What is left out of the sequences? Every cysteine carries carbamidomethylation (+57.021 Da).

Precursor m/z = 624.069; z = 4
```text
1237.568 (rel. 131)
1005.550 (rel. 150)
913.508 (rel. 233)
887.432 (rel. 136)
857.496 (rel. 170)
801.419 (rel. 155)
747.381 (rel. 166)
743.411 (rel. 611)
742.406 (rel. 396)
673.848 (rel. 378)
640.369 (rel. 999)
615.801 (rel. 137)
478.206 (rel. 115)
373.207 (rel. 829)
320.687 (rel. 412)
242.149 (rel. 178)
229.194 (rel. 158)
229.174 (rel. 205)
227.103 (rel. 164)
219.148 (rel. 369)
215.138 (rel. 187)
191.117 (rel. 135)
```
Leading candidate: ANKTFTSNHVFVFISCPGLPEK
Posterior probability: 60%
Observed mass: 2492.247 Da
Marked peaks:
```text
1237.568 (rel. 131) <unassigned>
1005.550 (rel. 150) <unassigned>
913.508 (rel. 233) <unassigned>
887.432 (rel. 136) <y(8)>
857.496 (rel. 170) <unassigned>
801.419 (rel. 155) <unassigned>
747.381 (rel. 166) <b(13)^2>
743.411 (rel. 611) <unassigned>
742.406 (rel. 396) <unassigned>
673.848 (rel. 378) <b(12)^2>
640.369 (rel. 999) <y(6)>
615.801 (rel. 137) <b(11)-NH3^2>
478.206 (rel. 115) <unassigned>
373.207 (rel. 829) <y(3)>
320.687 (rel. 412) <y(6)^2>
242.149 (rel. 178) <unassigned>
229.194 (rel. 158) <unassigned>
229.174 (rel. 205) <unassigned>
227.103 (rel. 164) <internal PE>
219.148 (rel. 369) <unassigned>
215.138 (rel. 187) <unassigned>
191.117 (rel. 135) <unassigned>
```

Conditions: In terms of species, the sample is from Caenorhabditis elegans. Sample details: material: whole animals, neuronal proteins labelled by TurboID; genotype: pan-neuronal pkc-1(A160E) gain of function; pan-neuronal TurboID; time: young adult; extract: streptavidin-enriched proteins, total peptides. Protease used: trypsin. Mass spectrometer: Q Exactive HF. Fragmentation method: HCD.